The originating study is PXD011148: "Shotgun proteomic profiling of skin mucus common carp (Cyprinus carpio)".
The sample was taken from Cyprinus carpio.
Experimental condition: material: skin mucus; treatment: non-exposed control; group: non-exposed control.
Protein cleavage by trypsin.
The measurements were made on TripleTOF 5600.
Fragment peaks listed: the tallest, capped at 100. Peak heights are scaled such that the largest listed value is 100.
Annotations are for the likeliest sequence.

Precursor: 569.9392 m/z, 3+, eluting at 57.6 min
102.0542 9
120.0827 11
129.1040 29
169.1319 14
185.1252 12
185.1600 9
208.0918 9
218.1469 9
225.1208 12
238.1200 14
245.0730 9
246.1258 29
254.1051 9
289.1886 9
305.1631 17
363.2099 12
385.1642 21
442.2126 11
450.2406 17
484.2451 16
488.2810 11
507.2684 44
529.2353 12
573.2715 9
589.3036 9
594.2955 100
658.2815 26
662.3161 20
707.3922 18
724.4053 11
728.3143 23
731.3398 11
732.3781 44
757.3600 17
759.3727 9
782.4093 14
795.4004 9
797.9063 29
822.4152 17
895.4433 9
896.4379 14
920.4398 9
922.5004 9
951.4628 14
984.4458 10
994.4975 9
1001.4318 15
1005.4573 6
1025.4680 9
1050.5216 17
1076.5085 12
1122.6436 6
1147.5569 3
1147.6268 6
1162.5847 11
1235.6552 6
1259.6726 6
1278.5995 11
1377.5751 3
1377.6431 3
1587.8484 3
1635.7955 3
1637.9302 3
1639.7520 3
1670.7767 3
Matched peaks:
  102.05 immonium E
  120.08 immonium F
  246.13 a_2
  305.16 y_2-NH3
  442.21 b_4
  450.24 y_4
  507.27 y_5
  529.24 b_5
  594.30 y_6
  658.28 b_6
  707.39 y_7
  757.36 b_7
  822.42 y_8
  951.46 y_9
  1001.43 b_9
  1050.52 y_10
Hits: {"C[+57.0215]LPASEVEDISGGAFR": "99%"}
Modified residues: carbamidomethylation on C1
Monoisotopic mass: 1706.7934 Da
Mass error: +1.4 ppm
Matched intensity: 41%
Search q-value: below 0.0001
Organism: Cyprinus carpio
Measured neutral mass: 1706.796 Da
Residues whose order the peaks leave open: C1-A4, G13-R16